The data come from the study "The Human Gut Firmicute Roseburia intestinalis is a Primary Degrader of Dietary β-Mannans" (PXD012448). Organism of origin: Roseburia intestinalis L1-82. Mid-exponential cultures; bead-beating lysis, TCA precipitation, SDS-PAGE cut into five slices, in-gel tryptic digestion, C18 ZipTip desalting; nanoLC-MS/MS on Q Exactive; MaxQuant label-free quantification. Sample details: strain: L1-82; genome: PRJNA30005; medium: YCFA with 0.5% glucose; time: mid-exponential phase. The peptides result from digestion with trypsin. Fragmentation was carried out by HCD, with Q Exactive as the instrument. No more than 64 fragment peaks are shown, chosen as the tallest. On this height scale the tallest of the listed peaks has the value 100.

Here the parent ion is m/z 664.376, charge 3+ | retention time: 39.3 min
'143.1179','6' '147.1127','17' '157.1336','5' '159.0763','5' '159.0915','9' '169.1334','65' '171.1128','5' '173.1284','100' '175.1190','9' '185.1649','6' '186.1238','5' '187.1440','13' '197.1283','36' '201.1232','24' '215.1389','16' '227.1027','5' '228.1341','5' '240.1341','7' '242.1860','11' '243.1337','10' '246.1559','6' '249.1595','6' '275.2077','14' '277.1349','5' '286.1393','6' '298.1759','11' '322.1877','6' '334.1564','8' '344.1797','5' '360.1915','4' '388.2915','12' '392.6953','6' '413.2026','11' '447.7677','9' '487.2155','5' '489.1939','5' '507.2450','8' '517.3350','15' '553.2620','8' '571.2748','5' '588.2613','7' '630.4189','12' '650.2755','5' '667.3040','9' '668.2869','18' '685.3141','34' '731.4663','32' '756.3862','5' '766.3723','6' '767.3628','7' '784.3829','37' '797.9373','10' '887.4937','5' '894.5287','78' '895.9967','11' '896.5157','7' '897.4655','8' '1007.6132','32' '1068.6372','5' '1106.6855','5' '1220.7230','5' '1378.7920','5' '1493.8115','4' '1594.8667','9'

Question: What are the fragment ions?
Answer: 147.1127 y_1, 159.0763 internal GT, 169.1334 internal PV-28, 173.1284 a_2, 187.1440 internal TI-28, 197.1283 internal PV, 201.1232 b_2, 215.1389 internal TI, 242.1860 internal LK, 243.1337 internal IE, 275.2077 y_2, 298.1759 b_3, 344.1797 internal TIE, 388.2915 y_3, 413.2026 internal PVTD, 447.7677 y_7^2, 507.2450 internal YTIE, 517.3350 y_4, 571.2748 internal PVTDGT, 630.4189 y_5, 731.4663 y_6, 797.9373 y_14^2, 894.5287 y_7, 895.9967 y_16^2, 1007.6132 y_8, 1106.6855 y_9, 1220.7230 y_10, 1378.7920 y_12, 1493.8115 y_13, 1594.8667 y_14

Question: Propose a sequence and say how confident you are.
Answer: SIPVTDGTNVIYTIELKK
ID confidence: 0.99

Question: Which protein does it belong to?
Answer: 3-dehydroquinate synthase (aroB, C7GEB2), residues 11 to 28.

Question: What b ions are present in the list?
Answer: b2 and b3.